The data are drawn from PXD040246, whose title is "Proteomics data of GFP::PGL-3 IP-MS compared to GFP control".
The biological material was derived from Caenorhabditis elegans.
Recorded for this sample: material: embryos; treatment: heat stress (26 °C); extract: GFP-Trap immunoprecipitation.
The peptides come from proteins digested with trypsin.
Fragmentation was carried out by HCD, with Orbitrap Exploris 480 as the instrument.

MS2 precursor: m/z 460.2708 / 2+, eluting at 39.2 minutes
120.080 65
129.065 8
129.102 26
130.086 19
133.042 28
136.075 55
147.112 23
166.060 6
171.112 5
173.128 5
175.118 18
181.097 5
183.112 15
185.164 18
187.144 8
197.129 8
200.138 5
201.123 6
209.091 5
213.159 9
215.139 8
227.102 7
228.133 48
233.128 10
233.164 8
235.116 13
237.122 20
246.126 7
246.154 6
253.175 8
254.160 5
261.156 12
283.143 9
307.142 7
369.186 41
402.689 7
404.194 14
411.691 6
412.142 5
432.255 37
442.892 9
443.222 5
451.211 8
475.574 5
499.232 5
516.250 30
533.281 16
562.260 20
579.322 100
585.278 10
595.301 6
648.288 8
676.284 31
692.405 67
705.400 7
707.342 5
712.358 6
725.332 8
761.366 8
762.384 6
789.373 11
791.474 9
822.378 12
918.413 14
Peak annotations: [(579.32, "y5"), (692.41, "y6"), (120.08, "imm(F)"), (228.13, "b3"), (432.26, "y4"), (175.12, "y1"), (791.47, "y7"), (129.07, "b2"), (246.15, "y2"), (200.14, "a3")]
Peptide candidates:
- GAVLFSVAR [99%]
Molecular formula: C42H70N12O11
Theoretical neutral mass: 918.5287 Da
Precursor error: -1.8 ppm
Share of listed intensity explained: 36%
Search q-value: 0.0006
Organism: Caenorhabditis elegans
Residues the ladder does not order: G1-A2, S6-V7